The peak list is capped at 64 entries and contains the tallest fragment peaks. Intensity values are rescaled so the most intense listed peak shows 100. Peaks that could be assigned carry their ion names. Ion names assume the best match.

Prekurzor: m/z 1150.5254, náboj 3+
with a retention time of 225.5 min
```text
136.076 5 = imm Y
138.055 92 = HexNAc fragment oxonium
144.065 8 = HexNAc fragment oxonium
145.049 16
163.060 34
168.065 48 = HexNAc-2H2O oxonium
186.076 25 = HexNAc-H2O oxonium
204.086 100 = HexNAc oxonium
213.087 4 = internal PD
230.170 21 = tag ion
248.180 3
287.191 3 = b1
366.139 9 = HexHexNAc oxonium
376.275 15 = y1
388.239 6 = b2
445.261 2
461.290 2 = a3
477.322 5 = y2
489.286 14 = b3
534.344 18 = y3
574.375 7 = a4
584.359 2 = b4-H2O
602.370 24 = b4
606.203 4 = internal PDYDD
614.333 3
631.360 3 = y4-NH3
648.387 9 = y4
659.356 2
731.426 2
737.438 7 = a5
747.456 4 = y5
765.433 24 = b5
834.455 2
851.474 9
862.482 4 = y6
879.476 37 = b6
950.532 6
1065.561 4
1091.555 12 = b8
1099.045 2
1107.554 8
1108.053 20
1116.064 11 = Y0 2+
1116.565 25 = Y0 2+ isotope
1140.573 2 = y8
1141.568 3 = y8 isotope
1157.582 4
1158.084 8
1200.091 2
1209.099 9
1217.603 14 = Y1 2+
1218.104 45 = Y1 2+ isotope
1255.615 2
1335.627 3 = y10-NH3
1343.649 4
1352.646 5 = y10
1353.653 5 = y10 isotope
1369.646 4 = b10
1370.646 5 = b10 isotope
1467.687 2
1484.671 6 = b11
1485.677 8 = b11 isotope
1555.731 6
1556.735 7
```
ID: [TMT6plex]-GTTLYNPDYDDVN[Glycan:HexNAc2Hex5]GTK[TMT6plex] selected as M+2 (confidence 90%)
Mods: a TMT 6/10/11-plex tag on the N-terminus, an N-glycan of composition HexNAc2Hex5 on N13 and a TMT 6/10/11-plex tag on K16 | Elemental formula: C138[13C]8H229N23[15N]2O69 | Intensity explained: 80% | Bonds covered: 13 of 15 | Measured neutral mass: 3448.554 Da (M+2 peak) | Stretches of unproven order: P7-D8, Y9-D10

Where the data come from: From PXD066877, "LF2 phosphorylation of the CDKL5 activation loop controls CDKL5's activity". The sample under study is from Chlamydomonas reinhardtii. Sample conditions: method: TMT 6-plex, Q Exactive Plus. Protein cleavage by trypsin. The fragmentation method was HCD.